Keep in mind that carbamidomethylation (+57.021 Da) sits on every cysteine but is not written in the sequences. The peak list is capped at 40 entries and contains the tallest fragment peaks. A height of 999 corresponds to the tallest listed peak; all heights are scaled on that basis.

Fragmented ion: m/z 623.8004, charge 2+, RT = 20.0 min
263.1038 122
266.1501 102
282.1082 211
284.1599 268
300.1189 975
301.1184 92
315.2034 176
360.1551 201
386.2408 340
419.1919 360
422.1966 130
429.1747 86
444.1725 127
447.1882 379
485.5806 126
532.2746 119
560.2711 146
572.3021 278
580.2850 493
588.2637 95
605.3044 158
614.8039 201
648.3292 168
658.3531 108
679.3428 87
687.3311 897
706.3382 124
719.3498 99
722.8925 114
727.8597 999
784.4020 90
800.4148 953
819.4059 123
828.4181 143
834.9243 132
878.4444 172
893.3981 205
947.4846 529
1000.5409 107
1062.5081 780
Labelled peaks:
internal DF	263.1038
b3-H2O	282.1082
b3	300.1189
y3	315.2034
internal PDF	360.1551
y4	386.2408
a4	419.1919
b4-H2O	429.1747
b4	447.1882
a5	532.2746
b5	560.2711
y6	572.3021
y11^2	580.2850
internal PDFLD	588.2637
y7	687.3311
y8	800.4148
y9	947.4846
y10	1062.5081
Proposed peptide: SPDFLDADAAPK (prob. 0.99)
Mods: none
Formula: C55H83N13O20
Mass error: -1.2 ppm
Explained intensity: 65%
Cleavages seen: 8 of 11
Precursor neutral mass: 1245.586 Da
Order taken from the database: A7-D8, A10-K12

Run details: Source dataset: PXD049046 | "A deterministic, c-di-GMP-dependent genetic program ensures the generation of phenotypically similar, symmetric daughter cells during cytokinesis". This sample is of Myxococcus xanthus origin. Sample details: material: cells; treatment: biotin 100 µM and cephalexin 35 µg/ml; time: 4 h; medium: 1% CTT liquid medium; extract: streptavidin enrichment of biotinylated proteins, on-bead tryptic digest. The digest was prepared with trypsin. How were the spectra acquired? On Orbitrap Exploris 480, using HCD.